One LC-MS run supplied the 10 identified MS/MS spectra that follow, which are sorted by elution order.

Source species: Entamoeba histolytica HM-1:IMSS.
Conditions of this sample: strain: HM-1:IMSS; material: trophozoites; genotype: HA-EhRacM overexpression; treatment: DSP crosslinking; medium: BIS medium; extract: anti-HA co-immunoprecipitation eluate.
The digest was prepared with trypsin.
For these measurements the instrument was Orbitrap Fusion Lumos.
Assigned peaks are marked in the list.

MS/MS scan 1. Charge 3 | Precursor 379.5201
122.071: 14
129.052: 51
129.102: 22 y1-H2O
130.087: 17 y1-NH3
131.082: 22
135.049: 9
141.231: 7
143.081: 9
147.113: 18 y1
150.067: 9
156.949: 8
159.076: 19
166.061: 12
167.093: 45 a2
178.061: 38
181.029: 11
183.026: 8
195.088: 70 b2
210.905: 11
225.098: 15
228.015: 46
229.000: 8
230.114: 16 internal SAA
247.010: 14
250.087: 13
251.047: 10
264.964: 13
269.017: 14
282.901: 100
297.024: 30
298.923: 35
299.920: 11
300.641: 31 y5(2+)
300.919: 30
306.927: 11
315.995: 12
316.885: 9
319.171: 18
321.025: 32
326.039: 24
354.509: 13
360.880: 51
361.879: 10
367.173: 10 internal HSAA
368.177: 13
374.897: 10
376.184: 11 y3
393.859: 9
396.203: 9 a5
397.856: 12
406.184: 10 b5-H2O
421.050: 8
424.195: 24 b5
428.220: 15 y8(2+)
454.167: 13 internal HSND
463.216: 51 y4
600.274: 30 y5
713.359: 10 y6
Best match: GHSAAIHSNDK (99%)
Formula: C46H73N17O17
Calculated mass: 1135.5370 Da
Intensity explained: 33%
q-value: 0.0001

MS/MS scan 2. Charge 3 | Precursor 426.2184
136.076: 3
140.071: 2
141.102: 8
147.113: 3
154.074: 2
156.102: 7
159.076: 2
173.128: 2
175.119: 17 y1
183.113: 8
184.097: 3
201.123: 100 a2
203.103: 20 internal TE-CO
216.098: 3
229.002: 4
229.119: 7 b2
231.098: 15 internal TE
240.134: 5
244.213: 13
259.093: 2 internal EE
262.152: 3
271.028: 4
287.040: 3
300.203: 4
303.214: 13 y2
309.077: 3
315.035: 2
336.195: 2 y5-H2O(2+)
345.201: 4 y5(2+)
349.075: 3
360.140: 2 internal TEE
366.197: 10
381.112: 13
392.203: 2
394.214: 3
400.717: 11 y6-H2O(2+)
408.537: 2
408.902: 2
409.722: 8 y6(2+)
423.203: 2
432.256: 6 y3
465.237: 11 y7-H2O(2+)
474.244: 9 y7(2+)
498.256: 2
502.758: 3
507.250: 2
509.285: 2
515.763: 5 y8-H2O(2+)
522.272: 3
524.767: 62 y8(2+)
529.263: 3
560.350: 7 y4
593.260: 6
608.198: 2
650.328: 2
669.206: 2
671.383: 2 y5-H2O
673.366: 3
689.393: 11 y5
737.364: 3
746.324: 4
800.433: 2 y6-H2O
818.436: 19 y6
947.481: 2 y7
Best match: DITEEEKEKR (99%)
Formula: C52H89N15O22
Calculated mass: 1275.6307 Da
Intensity explained: 68%
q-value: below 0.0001
Protein's organism: Entamoeba histolytica

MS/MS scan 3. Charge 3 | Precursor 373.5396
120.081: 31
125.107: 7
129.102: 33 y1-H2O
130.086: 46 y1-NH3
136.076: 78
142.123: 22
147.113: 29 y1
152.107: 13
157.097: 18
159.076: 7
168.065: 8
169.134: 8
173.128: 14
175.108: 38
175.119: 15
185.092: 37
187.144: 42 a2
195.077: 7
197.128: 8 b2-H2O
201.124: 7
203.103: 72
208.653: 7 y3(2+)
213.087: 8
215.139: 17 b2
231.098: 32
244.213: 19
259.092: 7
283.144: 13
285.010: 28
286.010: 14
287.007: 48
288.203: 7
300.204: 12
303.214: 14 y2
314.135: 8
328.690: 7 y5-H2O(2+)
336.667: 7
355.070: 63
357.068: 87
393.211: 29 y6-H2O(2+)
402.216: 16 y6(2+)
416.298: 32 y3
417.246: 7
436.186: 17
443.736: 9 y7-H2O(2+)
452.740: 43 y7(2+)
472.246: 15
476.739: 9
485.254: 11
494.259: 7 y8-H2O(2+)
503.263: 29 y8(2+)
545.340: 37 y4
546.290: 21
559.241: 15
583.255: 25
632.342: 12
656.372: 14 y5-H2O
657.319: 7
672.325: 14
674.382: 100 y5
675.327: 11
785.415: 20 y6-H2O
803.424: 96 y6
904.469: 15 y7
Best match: LTTEEEIRK (99%)
Formula: C47H83N13O18
Calculated mass: 1117.5979 Da
Intensity explained: 42%
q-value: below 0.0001
Protein's organism: Entamoeba histolytica

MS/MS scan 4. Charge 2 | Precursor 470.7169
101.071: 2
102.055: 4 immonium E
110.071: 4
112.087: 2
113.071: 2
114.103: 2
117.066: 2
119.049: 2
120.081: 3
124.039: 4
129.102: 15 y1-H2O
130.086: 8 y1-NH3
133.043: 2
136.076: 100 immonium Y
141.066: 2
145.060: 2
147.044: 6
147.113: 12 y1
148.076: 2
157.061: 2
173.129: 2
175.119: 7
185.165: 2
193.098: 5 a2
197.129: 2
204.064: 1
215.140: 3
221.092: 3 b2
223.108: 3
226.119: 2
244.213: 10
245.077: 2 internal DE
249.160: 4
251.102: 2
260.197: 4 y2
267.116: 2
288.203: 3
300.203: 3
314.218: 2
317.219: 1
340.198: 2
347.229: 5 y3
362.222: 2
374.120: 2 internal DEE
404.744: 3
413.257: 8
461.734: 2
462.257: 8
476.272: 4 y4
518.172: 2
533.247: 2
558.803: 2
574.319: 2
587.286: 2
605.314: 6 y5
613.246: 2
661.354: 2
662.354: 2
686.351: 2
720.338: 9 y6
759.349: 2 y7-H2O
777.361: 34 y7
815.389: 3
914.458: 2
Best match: YGDEESLK (99%)
Formula: C40H61N9O17
Calculated mass: 939.4185 Da
Intensity explained: 62%
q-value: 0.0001
Protein's organism: Entamoeba histolytica

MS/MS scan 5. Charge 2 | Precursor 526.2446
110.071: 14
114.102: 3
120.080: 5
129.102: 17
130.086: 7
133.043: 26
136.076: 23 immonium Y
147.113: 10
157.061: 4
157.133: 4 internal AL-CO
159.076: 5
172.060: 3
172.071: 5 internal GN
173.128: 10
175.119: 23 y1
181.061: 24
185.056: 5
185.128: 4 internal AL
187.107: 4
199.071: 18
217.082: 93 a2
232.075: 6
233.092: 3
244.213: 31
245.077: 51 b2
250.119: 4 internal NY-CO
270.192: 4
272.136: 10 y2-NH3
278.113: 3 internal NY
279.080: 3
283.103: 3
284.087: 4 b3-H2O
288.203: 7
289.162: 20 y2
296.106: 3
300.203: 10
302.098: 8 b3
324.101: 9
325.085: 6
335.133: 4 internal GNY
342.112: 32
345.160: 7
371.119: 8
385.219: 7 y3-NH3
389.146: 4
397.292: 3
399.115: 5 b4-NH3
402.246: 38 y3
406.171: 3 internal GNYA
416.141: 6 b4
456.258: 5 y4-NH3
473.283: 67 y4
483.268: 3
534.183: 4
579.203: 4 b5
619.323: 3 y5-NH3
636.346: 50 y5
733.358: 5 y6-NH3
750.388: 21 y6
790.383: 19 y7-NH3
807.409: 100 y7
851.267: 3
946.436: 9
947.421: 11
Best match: DEGNYALNR (99%)
Formula: C43H66N14O17
Calculated mass: 1050.4730 Da
Intensity explained: 65%
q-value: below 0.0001

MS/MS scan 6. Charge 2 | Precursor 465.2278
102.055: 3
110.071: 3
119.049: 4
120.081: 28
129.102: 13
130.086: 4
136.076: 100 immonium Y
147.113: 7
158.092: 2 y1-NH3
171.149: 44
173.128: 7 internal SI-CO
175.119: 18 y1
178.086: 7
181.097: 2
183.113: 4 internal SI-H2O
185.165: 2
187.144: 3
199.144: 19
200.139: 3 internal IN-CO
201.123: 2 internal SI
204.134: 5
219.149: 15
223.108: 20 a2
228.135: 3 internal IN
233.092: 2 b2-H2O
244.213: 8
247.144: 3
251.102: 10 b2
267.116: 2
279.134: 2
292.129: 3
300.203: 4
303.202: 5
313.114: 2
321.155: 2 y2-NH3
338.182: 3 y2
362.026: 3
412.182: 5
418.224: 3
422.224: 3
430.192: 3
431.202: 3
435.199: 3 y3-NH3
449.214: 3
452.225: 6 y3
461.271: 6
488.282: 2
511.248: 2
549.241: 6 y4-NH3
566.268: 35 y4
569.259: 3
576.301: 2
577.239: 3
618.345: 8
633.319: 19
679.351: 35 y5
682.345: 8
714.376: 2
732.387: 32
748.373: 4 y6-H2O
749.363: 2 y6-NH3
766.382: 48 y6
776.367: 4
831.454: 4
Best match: YSINNYR (99%)
Formula: C41H60N12O13
Calculated mass: 928.4403 Da
Intensity explained: 51%
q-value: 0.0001
Protein's organism: Entamoeba histolytica

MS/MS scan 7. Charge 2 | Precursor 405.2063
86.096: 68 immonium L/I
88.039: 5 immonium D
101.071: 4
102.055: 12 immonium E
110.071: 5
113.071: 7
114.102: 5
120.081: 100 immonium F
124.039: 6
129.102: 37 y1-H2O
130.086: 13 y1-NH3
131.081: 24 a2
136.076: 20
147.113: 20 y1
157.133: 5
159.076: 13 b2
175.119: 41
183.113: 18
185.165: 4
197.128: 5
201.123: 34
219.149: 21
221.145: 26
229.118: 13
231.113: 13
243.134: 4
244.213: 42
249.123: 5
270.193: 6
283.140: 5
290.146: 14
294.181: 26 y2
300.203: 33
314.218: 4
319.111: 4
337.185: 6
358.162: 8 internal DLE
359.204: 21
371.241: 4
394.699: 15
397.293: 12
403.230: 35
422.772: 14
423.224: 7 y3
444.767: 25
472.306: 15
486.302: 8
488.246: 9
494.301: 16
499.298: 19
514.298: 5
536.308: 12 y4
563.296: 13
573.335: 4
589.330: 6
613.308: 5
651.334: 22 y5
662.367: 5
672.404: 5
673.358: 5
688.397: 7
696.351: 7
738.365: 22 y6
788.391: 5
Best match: ASDLEFK (99%)
Formula: C36H56N8O13
Calculated mass: 808.3967 Da
Intensity explained: 39%
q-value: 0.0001
Protein's organism: Entamoeba histolytica

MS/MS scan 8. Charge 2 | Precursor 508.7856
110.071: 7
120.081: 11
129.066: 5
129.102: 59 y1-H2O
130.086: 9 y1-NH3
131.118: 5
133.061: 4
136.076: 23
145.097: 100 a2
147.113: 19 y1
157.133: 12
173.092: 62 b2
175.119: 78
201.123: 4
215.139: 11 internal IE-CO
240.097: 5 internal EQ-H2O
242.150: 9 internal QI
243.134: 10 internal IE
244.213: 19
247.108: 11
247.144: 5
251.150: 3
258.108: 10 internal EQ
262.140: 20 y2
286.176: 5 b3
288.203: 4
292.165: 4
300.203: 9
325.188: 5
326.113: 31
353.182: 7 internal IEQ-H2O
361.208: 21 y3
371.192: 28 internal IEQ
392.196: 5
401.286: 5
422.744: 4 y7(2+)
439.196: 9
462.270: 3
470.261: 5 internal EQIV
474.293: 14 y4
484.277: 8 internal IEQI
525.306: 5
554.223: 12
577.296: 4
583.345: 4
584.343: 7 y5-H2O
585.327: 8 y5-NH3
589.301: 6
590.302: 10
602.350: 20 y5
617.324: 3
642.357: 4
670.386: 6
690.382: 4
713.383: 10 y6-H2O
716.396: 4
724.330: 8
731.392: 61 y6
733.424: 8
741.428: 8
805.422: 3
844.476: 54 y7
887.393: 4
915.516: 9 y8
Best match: TAIEQIVDK (99%)
Formula: C44H77N11O16
Calculated mass: 1015.5550 Da
Intensity explained: 62%
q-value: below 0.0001
Protein's organism: Entamoeba histolytica

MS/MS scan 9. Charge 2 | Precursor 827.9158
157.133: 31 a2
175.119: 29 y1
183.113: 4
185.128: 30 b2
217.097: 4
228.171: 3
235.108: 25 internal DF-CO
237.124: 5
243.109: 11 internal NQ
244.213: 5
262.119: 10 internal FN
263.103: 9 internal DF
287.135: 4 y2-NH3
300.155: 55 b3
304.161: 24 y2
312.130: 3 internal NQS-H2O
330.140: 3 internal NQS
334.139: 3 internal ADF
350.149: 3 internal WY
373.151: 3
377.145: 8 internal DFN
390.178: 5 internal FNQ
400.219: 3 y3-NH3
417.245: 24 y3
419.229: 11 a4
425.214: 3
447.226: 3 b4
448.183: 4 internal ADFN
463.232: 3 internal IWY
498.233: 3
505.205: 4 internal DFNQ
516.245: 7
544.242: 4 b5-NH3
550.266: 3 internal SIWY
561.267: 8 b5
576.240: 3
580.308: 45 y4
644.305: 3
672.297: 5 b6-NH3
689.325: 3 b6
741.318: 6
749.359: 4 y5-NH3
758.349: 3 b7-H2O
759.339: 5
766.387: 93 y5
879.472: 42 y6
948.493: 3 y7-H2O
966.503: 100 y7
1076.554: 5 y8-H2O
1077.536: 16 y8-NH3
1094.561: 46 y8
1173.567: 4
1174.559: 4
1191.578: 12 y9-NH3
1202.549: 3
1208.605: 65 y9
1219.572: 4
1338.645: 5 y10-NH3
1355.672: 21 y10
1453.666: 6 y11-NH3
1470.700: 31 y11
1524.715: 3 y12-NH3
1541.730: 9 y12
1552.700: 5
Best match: LADFNQSIWYIER (99%)
Formula: C77H111N19O22
Calculated mass: 1653.8151 Da
Intensity explained: 92%
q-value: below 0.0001
Protein's organism: Entamoeba histolytica

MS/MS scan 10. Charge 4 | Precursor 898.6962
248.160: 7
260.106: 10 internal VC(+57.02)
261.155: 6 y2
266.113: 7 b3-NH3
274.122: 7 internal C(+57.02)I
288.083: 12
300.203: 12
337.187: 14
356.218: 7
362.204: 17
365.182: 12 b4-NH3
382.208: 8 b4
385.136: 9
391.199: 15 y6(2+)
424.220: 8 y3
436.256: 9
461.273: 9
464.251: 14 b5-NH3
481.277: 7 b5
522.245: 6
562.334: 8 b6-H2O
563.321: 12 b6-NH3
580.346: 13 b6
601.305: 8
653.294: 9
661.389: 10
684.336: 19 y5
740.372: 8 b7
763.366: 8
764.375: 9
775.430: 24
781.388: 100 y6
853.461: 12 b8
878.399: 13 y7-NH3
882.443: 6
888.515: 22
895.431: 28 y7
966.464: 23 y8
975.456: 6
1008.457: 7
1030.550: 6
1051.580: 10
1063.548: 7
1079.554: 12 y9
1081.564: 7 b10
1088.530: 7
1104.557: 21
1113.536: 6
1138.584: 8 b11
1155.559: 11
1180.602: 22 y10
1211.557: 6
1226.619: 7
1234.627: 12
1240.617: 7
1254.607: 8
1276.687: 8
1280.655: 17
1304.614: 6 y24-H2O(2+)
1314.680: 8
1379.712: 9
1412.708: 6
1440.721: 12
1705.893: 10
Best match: QGPVVVC(+57.02)ILDGFGIDKEGPGNC(+57.02)VTLANPPYYNK (90%)
Formula: C160H247N41O49S2
Calculated mass: 3590.7538 Da
Intensity explained: 50%
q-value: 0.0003